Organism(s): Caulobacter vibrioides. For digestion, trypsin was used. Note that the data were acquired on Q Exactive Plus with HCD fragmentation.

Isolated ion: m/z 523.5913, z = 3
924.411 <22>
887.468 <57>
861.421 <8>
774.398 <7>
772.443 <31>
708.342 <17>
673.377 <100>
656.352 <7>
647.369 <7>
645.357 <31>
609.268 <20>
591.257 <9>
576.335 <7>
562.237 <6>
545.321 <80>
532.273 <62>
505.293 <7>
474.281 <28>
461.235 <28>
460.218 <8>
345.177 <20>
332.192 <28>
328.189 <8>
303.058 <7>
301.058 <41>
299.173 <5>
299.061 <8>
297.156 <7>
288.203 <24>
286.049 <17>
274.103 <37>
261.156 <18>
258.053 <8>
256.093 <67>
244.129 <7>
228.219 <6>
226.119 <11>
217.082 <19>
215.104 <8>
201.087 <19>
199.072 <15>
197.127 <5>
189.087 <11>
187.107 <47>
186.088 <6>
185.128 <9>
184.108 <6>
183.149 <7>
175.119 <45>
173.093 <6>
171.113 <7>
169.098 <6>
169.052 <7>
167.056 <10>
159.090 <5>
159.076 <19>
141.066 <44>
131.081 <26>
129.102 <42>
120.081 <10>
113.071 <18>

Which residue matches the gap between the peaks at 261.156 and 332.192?
Gap of 71.036 observed, consistent with residue mass 71.037 for alanine (A).

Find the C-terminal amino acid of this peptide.
Residue: lysine (K).

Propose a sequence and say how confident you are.
  KFDMSVSELAEANK	0.99

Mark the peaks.
120.081  F immonium
129.102  y1-H2O
131.081  y2++
244.129  y2-NH3
261.156  y2
332.192  y3
461.235  y4
532.273  y5
591.257  b5-H2O
609.268  b5
645.357  y6
708.342  b6
774.398  y7
861.421  y8
924.411  b8
Looks chimeric with: GTDVQAWIR (2+, m/z 523.27): b2 159.076, y1 175.119, b3 274.103, y2 288.203, y3 474.281, y4 545.321, y5 673.377, y6 772.443, y7 887.468